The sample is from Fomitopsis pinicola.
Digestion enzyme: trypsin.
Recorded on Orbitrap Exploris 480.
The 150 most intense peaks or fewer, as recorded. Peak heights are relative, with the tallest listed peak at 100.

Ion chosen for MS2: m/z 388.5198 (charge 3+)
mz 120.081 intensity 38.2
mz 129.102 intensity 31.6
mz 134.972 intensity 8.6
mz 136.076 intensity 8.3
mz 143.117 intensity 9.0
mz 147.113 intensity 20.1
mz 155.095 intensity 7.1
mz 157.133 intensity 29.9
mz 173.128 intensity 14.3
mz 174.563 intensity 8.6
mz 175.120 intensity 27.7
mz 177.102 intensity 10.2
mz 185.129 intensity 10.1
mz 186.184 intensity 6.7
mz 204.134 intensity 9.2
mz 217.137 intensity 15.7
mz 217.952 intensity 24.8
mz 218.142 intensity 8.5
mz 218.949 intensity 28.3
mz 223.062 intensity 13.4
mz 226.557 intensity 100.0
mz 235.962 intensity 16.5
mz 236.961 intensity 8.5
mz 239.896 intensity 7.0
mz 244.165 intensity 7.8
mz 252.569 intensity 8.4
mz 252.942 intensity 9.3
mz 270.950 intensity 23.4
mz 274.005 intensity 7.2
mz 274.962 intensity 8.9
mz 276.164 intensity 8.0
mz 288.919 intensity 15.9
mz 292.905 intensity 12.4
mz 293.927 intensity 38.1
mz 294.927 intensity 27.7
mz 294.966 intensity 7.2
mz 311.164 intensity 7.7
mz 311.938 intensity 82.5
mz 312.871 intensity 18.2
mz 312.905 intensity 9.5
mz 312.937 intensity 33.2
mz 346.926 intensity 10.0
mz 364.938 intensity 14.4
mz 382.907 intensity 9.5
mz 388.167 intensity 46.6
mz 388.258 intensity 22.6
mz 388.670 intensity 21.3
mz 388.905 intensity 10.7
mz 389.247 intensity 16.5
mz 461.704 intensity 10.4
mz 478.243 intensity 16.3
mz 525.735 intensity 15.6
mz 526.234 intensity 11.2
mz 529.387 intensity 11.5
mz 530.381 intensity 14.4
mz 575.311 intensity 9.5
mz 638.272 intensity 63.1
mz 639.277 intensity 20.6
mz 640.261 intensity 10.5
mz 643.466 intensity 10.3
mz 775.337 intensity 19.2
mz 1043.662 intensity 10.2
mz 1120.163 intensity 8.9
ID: LAGFHC[+57.0215]AMTR
Probability: 0.99
Modified residues: carbamidomethylation on C6 | Molecular formula: C49H78N16O13S2 | Mass error: +0.0 ppm | Intensity explained: 23% | Bond coverage: 8 of 9 | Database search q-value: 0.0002
Peak annotations:
y5 638.27
F immonium 120.08
a2 157.13
y1 175.12
y5 isotope 639.28
y6 775.34
y4 478.24
y9++ 525.74
y9++ isotope 526.23
y7++ 461.70
b2 185.13
y2 276.16